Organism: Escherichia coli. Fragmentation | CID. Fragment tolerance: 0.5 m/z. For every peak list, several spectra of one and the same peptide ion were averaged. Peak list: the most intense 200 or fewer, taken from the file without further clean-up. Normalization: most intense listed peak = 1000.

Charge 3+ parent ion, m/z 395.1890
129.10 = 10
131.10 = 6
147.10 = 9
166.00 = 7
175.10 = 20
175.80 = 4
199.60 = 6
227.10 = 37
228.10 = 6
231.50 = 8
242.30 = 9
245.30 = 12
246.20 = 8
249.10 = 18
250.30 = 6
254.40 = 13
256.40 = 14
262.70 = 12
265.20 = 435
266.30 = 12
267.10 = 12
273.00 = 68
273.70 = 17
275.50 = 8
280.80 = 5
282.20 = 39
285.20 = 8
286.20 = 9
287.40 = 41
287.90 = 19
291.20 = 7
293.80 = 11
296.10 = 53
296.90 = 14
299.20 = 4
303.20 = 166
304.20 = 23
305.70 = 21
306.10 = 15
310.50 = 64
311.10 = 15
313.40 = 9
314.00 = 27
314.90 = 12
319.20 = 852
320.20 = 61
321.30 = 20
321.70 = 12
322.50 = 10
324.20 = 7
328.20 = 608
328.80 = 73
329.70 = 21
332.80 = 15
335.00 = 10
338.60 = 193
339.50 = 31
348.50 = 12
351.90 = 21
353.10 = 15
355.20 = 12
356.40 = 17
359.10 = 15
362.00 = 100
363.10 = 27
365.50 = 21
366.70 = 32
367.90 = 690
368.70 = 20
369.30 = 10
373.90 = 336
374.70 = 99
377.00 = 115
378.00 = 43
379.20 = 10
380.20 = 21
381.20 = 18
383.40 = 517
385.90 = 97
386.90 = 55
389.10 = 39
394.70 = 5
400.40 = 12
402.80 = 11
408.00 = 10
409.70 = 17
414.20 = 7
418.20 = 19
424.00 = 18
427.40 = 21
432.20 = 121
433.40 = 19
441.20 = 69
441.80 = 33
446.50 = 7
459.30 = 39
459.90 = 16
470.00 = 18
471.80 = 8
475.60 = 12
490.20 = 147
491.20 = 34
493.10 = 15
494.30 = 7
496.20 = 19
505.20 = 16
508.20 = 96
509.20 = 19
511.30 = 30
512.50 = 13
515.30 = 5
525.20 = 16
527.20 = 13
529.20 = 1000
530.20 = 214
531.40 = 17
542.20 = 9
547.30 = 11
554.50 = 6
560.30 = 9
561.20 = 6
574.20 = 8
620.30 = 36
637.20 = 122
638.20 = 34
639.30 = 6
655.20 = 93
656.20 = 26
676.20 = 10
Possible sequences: {"EHLQM[Oxidation]PEQR": "99%"}
Modified residues: oxidation on M5; Molecular formula: C48H78N16O17S; Intensity explained: 54%; Bonds covered: 7 of 8; Protein's organism: Escherichia coli
Annotation: 175.10 is y1; 265.20 is y4 2+; 303.20 is y2; 319.20 is b5-H2O 2+; 328.20 is b5 2+; 338.60 is y5 2+; 377.00 is b6 2+; 380.20 is b3; 432.20 is y3; 433.40 is y3 M+1; 441.20 is b7 2+; 459.30 is y7 2+; 490.20 is b4-H2O; 508.20 is b4; 509.20 is b4 M+1; 529.20 is y4; 530.20 is y4 M+1; 637.20 is b5-H2O; 655.20 is b5; 656.20 is b5 M+1